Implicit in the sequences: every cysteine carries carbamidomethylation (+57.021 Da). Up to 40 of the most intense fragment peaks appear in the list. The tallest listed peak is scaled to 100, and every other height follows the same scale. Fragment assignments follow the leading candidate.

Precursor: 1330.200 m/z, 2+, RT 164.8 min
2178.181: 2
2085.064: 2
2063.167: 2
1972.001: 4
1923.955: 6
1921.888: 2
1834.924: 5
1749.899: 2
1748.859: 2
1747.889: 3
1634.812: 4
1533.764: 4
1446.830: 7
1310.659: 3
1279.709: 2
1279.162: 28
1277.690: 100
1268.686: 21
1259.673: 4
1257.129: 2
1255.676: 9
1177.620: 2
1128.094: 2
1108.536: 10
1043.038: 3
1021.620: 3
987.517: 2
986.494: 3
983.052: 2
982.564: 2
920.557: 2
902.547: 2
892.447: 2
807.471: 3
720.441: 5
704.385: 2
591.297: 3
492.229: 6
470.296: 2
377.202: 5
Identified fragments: no ion series assigned
Best hit: none found

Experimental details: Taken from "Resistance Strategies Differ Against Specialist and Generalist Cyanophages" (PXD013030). Conditions of this sample: organism: Synechococcus; treatment: cyanophage infection. The sample was digested using trypsin. MS2 spectra: HCD, acquired on Q Exactive.